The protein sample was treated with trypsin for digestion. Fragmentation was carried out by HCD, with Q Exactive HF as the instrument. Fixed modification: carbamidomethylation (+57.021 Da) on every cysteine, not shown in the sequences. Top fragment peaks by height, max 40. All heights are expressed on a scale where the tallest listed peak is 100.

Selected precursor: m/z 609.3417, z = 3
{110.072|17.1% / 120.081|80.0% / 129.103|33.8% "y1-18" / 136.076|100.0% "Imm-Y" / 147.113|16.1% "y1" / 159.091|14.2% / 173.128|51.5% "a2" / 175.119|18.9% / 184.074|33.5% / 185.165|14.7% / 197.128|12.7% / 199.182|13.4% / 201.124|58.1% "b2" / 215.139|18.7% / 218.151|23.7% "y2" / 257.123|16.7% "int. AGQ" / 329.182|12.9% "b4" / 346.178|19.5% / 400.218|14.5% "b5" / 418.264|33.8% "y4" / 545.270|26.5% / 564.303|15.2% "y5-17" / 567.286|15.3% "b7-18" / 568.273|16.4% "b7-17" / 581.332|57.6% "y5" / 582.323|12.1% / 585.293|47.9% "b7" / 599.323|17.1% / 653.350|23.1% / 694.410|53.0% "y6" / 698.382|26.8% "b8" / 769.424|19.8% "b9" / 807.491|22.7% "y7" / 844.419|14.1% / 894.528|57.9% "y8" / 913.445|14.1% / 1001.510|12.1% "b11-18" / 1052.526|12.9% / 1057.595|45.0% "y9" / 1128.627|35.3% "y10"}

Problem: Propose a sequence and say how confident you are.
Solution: {"VTGAAGQIAYSLLYSIAK": 0.99}